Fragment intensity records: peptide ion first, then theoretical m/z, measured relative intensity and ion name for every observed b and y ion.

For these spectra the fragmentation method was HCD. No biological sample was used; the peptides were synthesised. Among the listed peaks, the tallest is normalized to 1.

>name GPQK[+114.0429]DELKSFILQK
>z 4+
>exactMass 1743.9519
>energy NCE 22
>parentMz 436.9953
mass/charge,Abund,assignment
147.113,0.110,y1
155.081,0.070,b2
194.631,0.110,y3++
251.173,0.040,y4++
263.143,0.120,b4++
275.171,0.140,y2
283.140,0.050,b3
320.656,0.120,b5++
385.177,0.040,b6++
388.255,1.000,y3
432.271,0.070,y7++
488.280,0.100,y11+++
488.813,0.280,y8++
490.937,0.040,b12+++
501.340,0.160,y4
505.767,0.030,b8++
525.278,0.210,b4
530.966,0.050,y12+++
549.283,0.080,b9++
553.334,0.170,y9++
563.317,0.120,y13+++
610.848,0.360,y10++
622.817,0.710,b10++
640.305,0.040,b5
648.408,0.040,y5
679.359,0.280,b11++
735.440,0.110,y6
882.432,0.050,b7
$$$$

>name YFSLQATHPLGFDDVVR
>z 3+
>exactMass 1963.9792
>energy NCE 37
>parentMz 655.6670
mass/charge,Abund,assignment
175.119,0.180,y1
274.187,0.030,y2
311.139,0.160,b2
373.256,0.250,y3
398.171,0.060,b3
488.283,0.230,y4
509.272,0.060,y9++
577.801,0.060,y10++
603.310,0.050,y5
628.325,0.010,y11++
663.844,0.020,y12++
727.873,0.010,y13++
750.378,0.040,y6
784.415,0.020,y14++
807.400,0.230,y7
827.931,0.060,y15++
901.465,0.010,y16++
920.484,0.120,y8
1017.536,1.000,y9
1154.595,0.120,y10
1255.643,0.070,y11
1326.680,0.050,y12
$$$$

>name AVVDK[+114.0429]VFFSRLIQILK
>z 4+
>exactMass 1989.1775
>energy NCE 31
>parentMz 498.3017
mass/charge,Abund,assignment
147.113,0.130,y1
171.113,0.350,b2
260.197,0.110,y2
270.181,0.050,b3
314.177,0.030,b5++
373.281,0.040,y3
385.208,0.020,b4
422.264,0.020,y10+++
442.308,0.020,y7++
485.824,0.160,y8++
536.000,0.090,y12+++
559.358,0.510,y9++
574.342,0.130,y13+++
607.365,0.460,y14+++
627.346,0.080,b5
632.892,1.000,y10++
640.387,0.040,y15+++
682.427,0.380,y11++
726.414,0.070,b6
745.430,0.030,b12++
803.496,0.190,y12++
861.009,0.440,y13++
910.543,0.030,y14++
$$$$

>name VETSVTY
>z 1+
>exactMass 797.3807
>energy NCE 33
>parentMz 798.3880
mass/charge,Abund,assignment
182.081,0.065,y1
229.118,1.000,b2
283.129,0.559,y2
330.166,0.484,b3
417.198,0.344,b4
516.266,0.108,b5
617.314,0.065,b6
$$$$

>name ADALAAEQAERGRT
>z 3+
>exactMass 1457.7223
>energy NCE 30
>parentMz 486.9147
mass/charge,Abund,assignment
120.066,0.020,y1
187.071,0.160,b2
258.108,0.200,b3
371.193,0.030,b4
409.217,0.040,y7++
442.230,0.010,b5
473.739,0.060,y8++
489.289,0.010,y4
509.257,0.330,y9++
544.776,1.000,y10++
601.318,0.330,y11++
636.836,0.390,y12++
694.350,0.110,y13++
$$$$

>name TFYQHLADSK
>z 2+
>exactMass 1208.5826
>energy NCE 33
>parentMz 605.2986
mass/charge,Abund,assignment
147.113,0.594,y1
234.145,1.000,y2
249.123,0.688,b2
349.172,0.156,y3
420.209,0.219,y4
481.241,0.109,y8++
533.293,0.312,y5
554.775,0.156,y9++
670.352,0.656,y6
677.304,0.094,b5
790.388,0.141,b6
798.410,0.203,y7
861.425,0.078,b7
961.474,0.547,y8
976.452,0.141,b8
$$$$

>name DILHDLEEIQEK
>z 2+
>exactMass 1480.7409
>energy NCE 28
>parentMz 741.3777
mass/charge,Abund,assignment
147.113,0.110,y1
229.118,0.300,b2
276.155,0.150,y2
342.202,0.050,b3
388.195,0.010,y6++
404.214,0.130,y3
479.261,0.210,b4
483.232,0.030,b8++
517.298,0.130,y4
539.774,0.010,b9++
570.780,1.000,y9++
594.288,0.180,b5
627.322,0.590,y10++
646.341,0.100,y5
683.864,0.110,y11++
707.372,0.100,b6
775.383,0.110,y6
836.415,0.100,b7
888.467,0.170,y7
965.457,0.190,b8
1003.494,0.410,y8
1078.542,0.120,b9
1140.553,0.280,y9
1206.600,0.080,b10
1253.637,0.060,y10
1335.643,0.050,b11
$$$$

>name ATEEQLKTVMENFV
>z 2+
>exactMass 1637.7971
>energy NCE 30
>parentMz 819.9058
mass/charge,Abund,assignment
173.092,0.280,b2
265.155,1.000,y2
302.135,0.100,b3
379.198,0.090,y3
431.177,0.160,b4
559.236,0.320,b5
630.811,0.130,b11++
672.320,0.520,b6
687.832,0.120,b12++
761.366,0.480,b13++
800.415,0.130,b7
901.463,0.290,b8
967.492,0.200,y8
1000.531,0.420,b9
1080.576,0.110,y9
1131.571,0.360,b10
1260.614,0.270,b11
1374.657,0.460,b12
$$$$

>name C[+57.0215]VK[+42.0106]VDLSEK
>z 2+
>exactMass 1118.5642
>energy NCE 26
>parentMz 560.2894
mass/charge,Abund,assignment
147.113,0.110,y1
260.106,0.300,b2
276.155,0.050,y2
363.187,0.100,y3
430.212,0.330,b3
430.740,0.150,y7++
476.271,0.150,y4
480.274,0.070,y8++
529.280,0.080,b4
591.298,0.280,y5
644.307,0.050,b5
690.367,0.470,y6
860.472,1.000,y7
959.541,0.060,y8
$$$$